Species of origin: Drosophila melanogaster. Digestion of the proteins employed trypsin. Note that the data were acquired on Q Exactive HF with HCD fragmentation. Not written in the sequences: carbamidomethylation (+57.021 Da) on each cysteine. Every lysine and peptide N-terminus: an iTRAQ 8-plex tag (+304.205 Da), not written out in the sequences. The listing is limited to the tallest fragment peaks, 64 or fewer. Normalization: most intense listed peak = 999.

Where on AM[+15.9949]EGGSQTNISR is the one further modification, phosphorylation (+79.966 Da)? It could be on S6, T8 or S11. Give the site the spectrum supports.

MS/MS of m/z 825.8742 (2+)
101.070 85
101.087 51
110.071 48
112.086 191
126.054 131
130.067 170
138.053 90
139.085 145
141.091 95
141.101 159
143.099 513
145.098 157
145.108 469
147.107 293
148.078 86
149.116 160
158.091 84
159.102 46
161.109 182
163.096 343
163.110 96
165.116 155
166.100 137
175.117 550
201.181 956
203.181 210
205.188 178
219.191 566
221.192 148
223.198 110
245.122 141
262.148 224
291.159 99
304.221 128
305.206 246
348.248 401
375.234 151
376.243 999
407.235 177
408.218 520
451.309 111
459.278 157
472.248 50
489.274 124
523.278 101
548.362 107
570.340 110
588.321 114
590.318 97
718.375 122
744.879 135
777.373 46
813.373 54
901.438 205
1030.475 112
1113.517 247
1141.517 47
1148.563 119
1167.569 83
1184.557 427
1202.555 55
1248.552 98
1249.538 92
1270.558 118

ion(s): y5+ at 590.318 and y6+ at 718.375 | fits: S6 | does not fit: T8. ion(s): y2+ at 262.148, y3+ at 375.234 and y4+ at 489.274 | fits: S6 | does not fit: S11. The site is S6, and the peptide is written AM[+15.9949]EGGS[+79.9663]QTNISR.

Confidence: 0.99
Annotated peaks: 101.070 immonium Q, 112.086 immonium R-NH3, 158.091 y1-NH3+, 175.117 y1+, 245.122 y2-NH3+, 262.148 y2+, 305.206 tag ion, 348.248 a1+, 375.234 y3+, 376.243 b1+, 459.278 b2-CH4SO+, 472.248 y4-NH3+, 489.274 y4+, 523.278 b2+, 588.321 b3-CH4SO+, 590.318 y5+, 718.375 y6+, 901.438 y9-H3PO4+, 1030.475 y10-H3PO4+